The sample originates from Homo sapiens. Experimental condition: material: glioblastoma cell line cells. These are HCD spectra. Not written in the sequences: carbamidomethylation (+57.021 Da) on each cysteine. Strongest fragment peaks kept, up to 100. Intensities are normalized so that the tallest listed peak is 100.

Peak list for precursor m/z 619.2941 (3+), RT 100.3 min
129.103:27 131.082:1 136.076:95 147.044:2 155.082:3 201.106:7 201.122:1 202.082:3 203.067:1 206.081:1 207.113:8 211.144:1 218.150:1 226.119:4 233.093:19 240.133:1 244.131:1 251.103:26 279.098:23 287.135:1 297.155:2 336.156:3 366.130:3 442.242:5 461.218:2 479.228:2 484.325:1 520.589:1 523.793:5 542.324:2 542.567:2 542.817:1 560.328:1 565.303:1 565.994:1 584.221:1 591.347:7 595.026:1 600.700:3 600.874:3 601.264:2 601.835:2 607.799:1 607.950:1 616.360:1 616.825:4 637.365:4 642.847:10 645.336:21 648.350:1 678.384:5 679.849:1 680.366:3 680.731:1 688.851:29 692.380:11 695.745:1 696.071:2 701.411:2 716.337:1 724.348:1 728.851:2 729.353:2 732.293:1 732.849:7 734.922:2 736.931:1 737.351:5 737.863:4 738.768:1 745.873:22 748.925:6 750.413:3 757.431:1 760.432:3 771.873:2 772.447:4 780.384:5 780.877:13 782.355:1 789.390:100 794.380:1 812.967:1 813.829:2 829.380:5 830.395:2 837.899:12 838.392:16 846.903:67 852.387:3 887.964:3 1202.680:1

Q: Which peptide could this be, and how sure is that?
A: YDSNSGGEREIQRTML (0.99)

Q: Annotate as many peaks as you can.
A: [(648.350, "y5"), (523.793, "y8 2+"), (616.825, "y10 2+"), (645.336, "y11 2+"), (688.851, "y12 2+"), (745.873, "y13 2+"), (789.390, "y14 2+"), (846.903, "y15 2+"), (279.098, "b2"), (366.130, "b3"), (679.849, "y12-H2O 2+"), (780.384, "y14-H2O 2+"), (780.877, "y14-NH3 2+"), (837.899, "y15-H2O 2+"), (838.392, "y15-NH3 2+"), (251.103, "a2"), (202.082, "internal SN"), (203.067, "internal DS"), (136.076, "imm(Y)")]

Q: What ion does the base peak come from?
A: m/z 789.390 is labelled y14 2+, which refers to the last 14 residues (SNSGGEREIQRTML), charge 2+.